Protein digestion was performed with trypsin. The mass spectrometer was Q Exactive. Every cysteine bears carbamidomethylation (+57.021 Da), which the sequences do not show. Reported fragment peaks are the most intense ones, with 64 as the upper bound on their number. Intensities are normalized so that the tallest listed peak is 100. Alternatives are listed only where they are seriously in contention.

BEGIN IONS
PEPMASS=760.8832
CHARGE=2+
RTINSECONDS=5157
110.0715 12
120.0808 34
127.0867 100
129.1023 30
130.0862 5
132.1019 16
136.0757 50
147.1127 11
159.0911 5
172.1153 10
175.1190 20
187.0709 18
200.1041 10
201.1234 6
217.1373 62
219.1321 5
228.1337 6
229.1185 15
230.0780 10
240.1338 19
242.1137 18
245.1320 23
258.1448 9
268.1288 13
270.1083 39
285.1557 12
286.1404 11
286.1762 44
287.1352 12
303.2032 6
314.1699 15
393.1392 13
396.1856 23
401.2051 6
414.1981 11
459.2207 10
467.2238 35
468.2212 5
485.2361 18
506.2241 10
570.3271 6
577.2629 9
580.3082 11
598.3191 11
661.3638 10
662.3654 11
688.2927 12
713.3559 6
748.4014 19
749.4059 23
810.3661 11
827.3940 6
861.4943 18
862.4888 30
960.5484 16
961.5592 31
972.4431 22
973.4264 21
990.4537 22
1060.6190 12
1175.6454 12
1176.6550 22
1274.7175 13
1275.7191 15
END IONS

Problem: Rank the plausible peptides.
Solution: EGVQALDNYLDK(+43.01)L
How sure: very likely, 90%

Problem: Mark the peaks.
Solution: y1 at 132.10, imm. Y at 136.08, b2 at 187.07, a3 at 258.14, b3-H2O at 268.13, internal-GVQ at 285.16, b3 at 286.14, y2-NH3 at 286.18, y2 at 303.20, internal-DNY at 393.14, b4-H2O at 396.19, y3-NH3 at 401.21, b4 at 414.20, b5-H2O at 467.22, b5 at 485.24, internal-LDNY at 506.22, a6 at 570.33, b6-H2O at 580.31, b6 at 598.32, b7 at 713.36, b8-NH3 at 810.37, b8 at 827.39, b9-H2O at 972.44, b9-NH3 at 973.43, b9 at 990.45

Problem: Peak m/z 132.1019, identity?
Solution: Peak m/z 132.1019 -> y1: the last residue (L), charge 1+.